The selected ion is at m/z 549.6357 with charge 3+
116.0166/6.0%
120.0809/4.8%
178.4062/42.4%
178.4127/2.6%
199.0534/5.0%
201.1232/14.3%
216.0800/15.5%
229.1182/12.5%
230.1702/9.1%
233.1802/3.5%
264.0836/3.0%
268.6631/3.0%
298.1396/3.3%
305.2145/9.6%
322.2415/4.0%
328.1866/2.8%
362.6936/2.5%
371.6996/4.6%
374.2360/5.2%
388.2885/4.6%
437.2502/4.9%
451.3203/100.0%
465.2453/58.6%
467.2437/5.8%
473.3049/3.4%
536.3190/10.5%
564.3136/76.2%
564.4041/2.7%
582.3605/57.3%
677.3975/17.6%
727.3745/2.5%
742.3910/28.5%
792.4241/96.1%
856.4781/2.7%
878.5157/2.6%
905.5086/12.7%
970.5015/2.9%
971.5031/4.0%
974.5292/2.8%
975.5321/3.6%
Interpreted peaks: 451.3203 -> y1 +K[TMTpro], 582.3605 -> y2 +M, 742.3910 -> y3 +C[Carbamidomethyl], 371.6996 -> y3²⁺, 970.5015 -> y5 +DI, 465.2453 -> b1 +[TMTpro]-C[Carbamidomethyl], 564.3136 -> b2 +V, 677.3975 -> b3 +I, 792.4241 -> b4 +D, 905.5086 -> b5 +I, 437.2502 -> a1, 536.3190 -> a2, 201.1232 -> ID-CO internal, 229.1182 -> ID internal, 328.1866 -> VID internal, 305.2145 -> intact tag
Top candidate: [TMTpro]-C[Carbamidomethyl]VIDIC[Carbamidomethyl]MK[TMTpro] - secure
Elemental formula: C58[13C]14H125N13[15N]4O19S3
Monoisotopic mass: 1645.8851 Da
Bond coverage: 7 of 7
Protein: Eukaryotic translation initiation factor 3 subunit D (EIF3D, O15371)
Position in protein: 493-500
Organism: Homo sapiens

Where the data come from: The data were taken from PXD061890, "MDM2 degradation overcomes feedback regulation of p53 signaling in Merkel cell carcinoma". Origin (species): Homo sapiens. Protein digestion was performed with trypsin. Instrument: Orbitrap Fusion Lumos, HCD.